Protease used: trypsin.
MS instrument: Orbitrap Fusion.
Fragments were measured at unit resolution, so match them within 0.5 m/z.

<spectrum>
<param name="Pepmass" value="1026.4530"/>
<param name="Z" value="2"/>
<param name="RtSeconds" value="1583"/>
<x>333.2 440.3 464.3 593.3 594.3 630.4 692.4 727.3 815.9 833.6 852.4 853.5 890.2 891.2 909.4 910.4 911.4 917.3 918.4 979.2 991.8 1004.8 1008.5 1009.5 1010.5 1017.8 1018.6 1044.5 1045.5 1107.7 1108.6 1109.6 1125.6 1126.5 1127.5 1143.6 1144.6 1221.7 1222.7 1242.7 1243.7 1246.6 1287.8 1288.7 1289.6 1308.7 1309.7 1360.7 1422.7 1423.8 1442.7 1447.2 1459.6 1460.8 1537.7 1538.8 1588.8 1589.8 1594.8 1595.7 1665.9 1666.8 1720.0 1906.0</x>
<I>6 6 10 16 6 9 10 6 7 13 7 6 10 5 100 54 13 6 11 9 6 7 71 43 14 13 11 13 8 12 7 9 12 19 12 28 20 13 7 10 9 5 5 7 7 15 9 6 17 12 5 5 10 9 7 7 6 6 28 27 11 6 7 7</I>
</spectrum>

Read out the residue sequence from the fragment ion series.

Charge 2+ and m/z 1026.4530 put the neutral mass of the precursor at 2050.891 Da.

y series, reading in from the C-terminus, initial value water plus a proton (19.018):
y ion 333.2: +314.2 = a gap that fits K/Q + W (order open)
y ion 464.3: +131.1 = M
y ion 593.3: +129.0 = E
y ion 692.4: +99.1 = V
y ion 852.4: +160.0 = C(+57.02)
y ion 909.4: +57.0 = G
y ion 1008.5: +99.1 = V
y ion 1107.7: +99.2 = V
y ion 1221.7: +114.0 = N
y ion 1308.7: +87.0 = S
y ion 1422.7: +114.0 = N
y ion 1537.7: +115.0 = D
y ion 1594.8: +57.1 = G
y ion 1665.9: +71.1 = A
Last y -> MH+ (whole peptide): 386.0 = an open gap

b series (read from the N-terminus; start 1.007, a proton):
b ion 630.4: +629.4 = an open gap
b ion 1044.5: +414.1 = an open gap
b ion 1143.6: +99.1 = V
b ion 1360.7: +217.1 = a gap that fits C(+57.02) + G (order open)
b ion 1459.6: +98.9 = V
b ion 1588.8: +129.2 = E
b ion 1720.0: +131.2 = M
b ion 1906.0: +186.0 = a gap that fits W, or A + D, or E + G, or S + V (order open)
From the last b ion up to MH+ less water: 127.9 = K/Q

So far the sequence reads {386.0}AGDNSNVVGC[Carbamidomethyl]VEM{186.0}(K/Q), with masses in place of the unread parts.

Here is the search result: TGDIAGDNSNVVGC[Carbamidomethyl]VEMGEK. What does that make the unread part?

The gap of 386.0 is TGDI, calculated 386.180.
The gap of 186.0 is GE, calculated 186.064.
Total: 2050.894 Da calculated, 2050.891 Da from the precursor.

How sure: 99%
What each peak is:
m/z 333.2: y3
m/z 440.3: b5-H2O
m/z 464.3: y4
m/z 593.3: y5
m/z 594.3: y5 13C
m/z 630.4: b7
m/z 692.4: y6
m/z 727.3: b8-NH3
m/z 833.6: y16²⁺
m/z 852.4: y7
m/z 890.2: y17²⁺
m/z 909.4: y8
m/z 910.4: y8 13C
m/z 1008.5: y9
m/z 1009.5: y9 13C
m/z 1017.8: prec-H2O²⁺
m/z 1044.5: b11
m/z 1045.5: b11 13C
m/z 1107.7: y10
m/z 1108.6: y10 13C
m/z 1125.6: b12-H2O
m/z 1126.5: b12-NH3
m/z 1127.5: b12-NH3 13C
m/z 1143.6: b12
m/z 1144.6: b12 13C
m/z 1221.7: y11
m/z 1222.7: y11 13C
m/z 1308.7: y12
m/z 1309.7: y12 13C
m/z 1360.7: b14
m/z 1422.7: y13
m/z 1423.8: y13 13C
m/z 1442.7: b15-NH3
m/z 1459.6: b15
m/z 1460.8: b15 13C
m/z 1537.7: y14
m/z 1538.8: y14 13C
m/z 1588.8: b16
m/z 1589.8: b16 13C
m/z 1594.8: y15
m/z 1595.7: y15 13C
m/z 1665.9: y16
m/z 1666.8: y16 13C
m/z 1720.0: b17
m/z 1906.0: b19